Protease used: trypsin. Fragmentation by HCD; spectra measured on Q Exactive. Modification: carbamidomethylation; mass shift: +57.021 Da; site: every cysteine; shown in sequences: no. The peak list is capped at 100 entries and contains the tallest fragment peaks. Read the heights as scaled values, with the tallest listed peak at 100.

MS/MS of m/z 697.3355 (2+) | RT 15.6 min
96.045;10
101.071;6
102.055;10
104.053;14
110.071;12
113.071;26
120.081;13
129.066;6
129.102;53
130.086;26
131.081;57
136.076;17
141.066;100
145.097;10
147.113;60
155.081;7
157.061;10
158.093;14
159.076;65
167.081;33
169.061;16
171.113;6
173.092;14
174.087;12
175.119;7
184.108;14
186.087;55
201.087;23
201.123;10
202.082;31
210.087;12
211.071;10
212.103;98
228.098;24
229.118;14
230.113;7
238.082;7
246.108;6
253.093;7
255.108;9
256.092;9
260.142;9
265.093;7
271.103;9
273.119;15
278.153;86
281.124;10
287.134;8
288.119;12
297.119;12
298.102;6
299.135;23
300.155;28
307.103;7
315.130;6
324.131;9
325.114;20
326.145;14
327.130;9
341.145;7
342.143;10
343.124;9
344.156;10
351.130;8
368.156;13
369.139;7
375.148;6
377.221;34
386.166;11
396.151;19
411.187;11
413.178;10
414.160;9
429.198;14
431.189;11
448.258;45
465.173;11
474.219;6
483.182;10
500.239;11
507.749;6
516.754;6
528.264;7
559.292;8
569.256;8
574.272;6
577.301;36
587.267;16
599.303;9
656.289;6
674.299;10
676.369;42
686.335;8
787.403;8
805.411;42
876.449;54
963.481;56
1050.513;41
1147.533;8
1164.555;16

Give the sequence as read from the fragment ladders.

Neutral mass 1392.656 Da (precursor m/z 697.3355, 2+).

y series, read from the C-terminus, beginning at water plus a proton (19.018):
y1 147.113: +128.095 = K
y2 278.153: +131.040 = M
y3 377.221: +99.068 = V
y4 448.258: +71.037 = A
y5 577.301: +129.043 = E
y6 676.369: +99.068 = V
y7 805.411: +129.042 = E
y8 876.449: +71.038 = A
y9 963.481: +87.032 = S
y10 1050.513: +87.032 = S
y11 1164.555: +114.042 = N
How far from the last y ion to MH+? 229.11 = a gap that could be Q + T

b ions read from the N-terminal end; the starting point is a proton (1.007):
b2 159.076: +158.069 = a gap that could be A + S, or G + T
b3 230.113: +71.037 = A
b4 344.156: +114.043 = N
b5 431.189: +87.033 = S

These singly charged ions give only part of the sequence: {158.069}ANSSAEVEAVMK.

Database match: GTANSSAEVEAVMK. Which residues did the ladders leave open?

158.069: GT, 158.069 by calculation
Total: 1392.655 Da calculated, 1392.656 Da from the precursor.

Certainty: 0.99
Peak identities: y1 = 147.113, y2 = 278.153, y3 = 377.221, y4 = 448.258, y5 = 577.301, y6 = 676.369, y7 = 805.411, y8 = 876.449, y9 = 963.481, y10 = 1050.513, y11 = 1164.555, b2 = 159.076, b3 = 230.113, b4 = 344.156, b5 = 431.189, y1-H2O = 129.102, y1-NH3 = 130.086, y2-H2O = 260.142, y5-H2O = 559.292, y7-H2O = 787.403, y10-H2O²⁺ = 516.754, y11-NH3 = 1147.533, y11-NH3²⁺ = 574.272, b2-H2O = 141.066, b3-H2O = 212.103, b4-H2O = 326.145, b4-NH3 = 327.130, b5-H2O = 413.178, b5-NH3 = 414.160, a2 = 131.081, internal-TA-CO = 145.097, internal-TA-H2O = 155.081, internal-AN-CO = 158.093, internal-AV = 171.113, internal-TA = 173.092, internal-NS-CO = 174.087, internal-AN = 186.087, internal-AE = 201.087, internal-EV-CO = 201.123, internal-NS = 202.082, internal-SSA-H2O = 228.098, internal-EV = 229.118, internal-SSA = 246.108, internal-ANS-H2O = 255.108, internal-ANS = 273.119, internal-TAN = 287.134, internal-SAE = 288.119, internal-AEV = 300.155, internal-SSAE = 375.148, internal-AEVE = 429.198, imm. E = 102.055, imm. M = 104.053